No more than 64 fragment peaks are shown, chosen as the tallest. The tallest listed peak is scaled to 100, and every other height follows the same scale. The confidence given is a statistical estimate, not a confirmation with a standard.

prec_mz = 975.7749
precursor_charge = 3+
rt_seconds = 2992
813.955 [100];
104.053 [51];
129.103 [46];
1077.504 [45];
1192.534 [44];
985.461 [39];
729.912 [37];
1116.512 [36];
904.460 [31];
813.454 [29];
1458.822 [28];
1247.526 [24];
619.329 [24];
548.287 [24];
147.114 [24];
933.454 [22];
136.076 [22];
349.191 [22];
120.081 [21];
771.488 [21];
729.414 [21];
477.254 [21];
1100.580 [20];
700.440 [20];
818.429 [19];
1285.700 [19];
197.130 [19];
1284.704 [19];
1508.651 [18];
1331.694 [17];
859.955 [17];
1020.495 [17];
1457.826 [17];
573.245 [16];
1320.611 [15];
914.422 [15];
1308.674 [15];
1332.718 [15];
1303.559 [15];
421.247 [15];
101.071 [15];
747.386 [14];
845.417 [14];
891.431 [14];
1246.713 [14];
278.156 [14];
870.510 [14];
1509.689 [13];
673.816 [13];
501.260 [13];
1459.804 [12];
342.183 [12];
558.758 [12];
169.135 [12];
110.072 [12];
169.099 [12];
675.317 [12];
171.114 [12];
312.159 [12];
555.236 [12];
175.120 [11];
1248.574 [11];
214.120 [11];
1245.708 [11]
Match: AGQGGMAPMLAMMVAGMQDGSDAQAAQAMK - 99%
Modifications: none | Chemical formula: C117H197N35O40S6 | Precursor error: +8.5 ppm | Cleavages seen: 19 of 29 | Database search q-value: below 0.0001 | Protein: DUF2939 domain-containing protein (DVU_1008, Q72DC1) | Residues: 121-150 | Organism: Nitratidesulfovibrio vulgaris | Measured neutral mass: 2924.303 Da
Annotation: 147.114 is y1, 278.156 is y2, 349.191 is y3, 477.254 is y4, 548.287 is y5, 619.329 is y6, 747.386 is y7, 818.429 is y8, 933.454 is y9, 1020.495 is y10, 1077.504 is y11, 1192.534 is y12, 1320.611 is y13, 1508.651 is y15, 573.245 is b7, 914.422 is b10, 985.461 is b11, 1116.512 is b12, 1247.526 is b13, 129.103 is y1-H2O, 1303.559 is y13-NH3, 555.236 is b7-H2O, 101.071 is a2, 169.099 is int. AP, 171.114 is int. VA, 104.053 is immonium M

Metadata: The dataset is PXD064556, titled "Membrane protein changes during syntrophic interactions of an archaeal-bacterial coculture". The study's record names Nitratidesulfovibrio vulgaris str. Hildenborough and Methanococcus maripaludis S2. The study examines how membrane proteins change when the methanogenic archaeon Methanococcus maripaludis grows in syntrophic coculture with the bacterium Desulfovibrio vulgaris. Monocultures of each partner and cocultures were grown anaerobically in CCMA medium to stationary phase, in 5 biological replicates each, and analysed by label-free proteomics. Recorded for this sample: material: whole cells; medium: CCMA medium, anaerobic, 37 °C; time: stationary phase. The digest was prepared with trypsin. The instrument was Orbitrap Exploris 480, and the fragmentation method was HCD.